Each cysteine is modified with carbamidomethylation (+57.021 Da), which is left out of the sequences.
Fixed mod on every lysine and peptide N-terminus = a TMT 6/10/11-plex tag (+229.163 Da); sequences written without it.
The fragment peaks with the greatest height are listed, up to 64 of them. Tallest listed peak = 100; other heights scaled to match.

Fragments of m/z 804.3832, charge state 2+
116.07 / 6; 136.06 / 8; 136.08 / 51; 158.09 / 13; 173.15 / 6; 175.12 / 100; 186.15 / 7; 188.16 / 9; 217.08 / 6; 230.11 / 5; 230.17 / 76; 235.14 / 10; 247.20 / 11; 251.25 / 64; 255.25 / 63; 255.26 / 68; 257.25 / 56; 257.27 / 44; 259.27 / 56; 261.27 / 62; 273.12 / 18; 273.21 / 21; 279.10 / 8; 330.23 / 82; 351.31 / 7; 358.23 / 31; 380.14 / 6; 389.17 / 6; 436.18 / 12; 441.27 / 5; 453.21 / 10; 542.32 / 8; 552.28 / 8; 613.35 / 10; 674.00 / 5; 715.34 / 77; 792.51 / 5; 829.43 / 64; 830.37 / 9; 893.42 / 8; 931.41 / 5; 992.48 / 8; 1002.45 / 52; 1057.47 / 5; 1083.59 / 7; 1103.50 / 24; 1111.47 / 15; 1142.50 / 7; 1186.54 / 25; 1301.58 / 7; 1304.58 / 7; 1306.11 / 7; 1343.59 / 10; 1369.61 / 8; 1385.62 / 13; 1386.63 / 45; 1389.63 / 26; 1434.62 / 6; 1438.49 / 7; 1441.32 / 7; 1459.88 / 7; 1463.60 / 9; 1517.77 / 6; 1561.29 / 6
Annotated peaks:
| m/z | ion |
|---|---|
| 136.08 | immonium Y |
| 158.09 | y1-17 |
| 175.12 | y1 |
| 230.17 | cleaved tag |
| 273.12 | y2-17 |
| 330.23 | a1 |
| 358.23 | b1 |
| 380.14 | int. TDY |
| 389.17 | int. TATD |
| 436.18 | y3-17 |
| 441.27 | b2-64 |
| 453.21 | y3 |
| 542.32 | b3-64 |
| 552.28 | y4 |
| 613.35 | b4-64 |
| 715.34 | y5 |
| 829.43 | b6-64 |
| 830.37 | y6 |
| 893.42 | b6 |
| 931.41 | y7 |
| 1002.45 | y8 |
| 1103.50 | y9 |
| 1186.54 | y10-64 |
Ranking:
1. QM[+15.9949]TATDYVYDR - near certain
PTMs: oxidation on M2 | Monoisotopic mass: 1606.7500 Da | Mass error: +1.1 ppm | Intensity explained: 49% | Source protein: NADH dehydrogenase (Ubiquinone) 1 alpha subcomplex subunit 10 (MGAL_10B001464, A0A8B6EMD6) | Protein positions: 335-345 | Order taken from the database: Y9-D10

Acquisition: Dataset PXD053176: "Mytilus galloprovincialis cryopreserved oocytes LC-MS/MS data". Sample origin: Mytilus galloprovincialis. Proteins were cut into peptides with trypsin. The instrument in this experiment was LTQ Orbitrap Elite.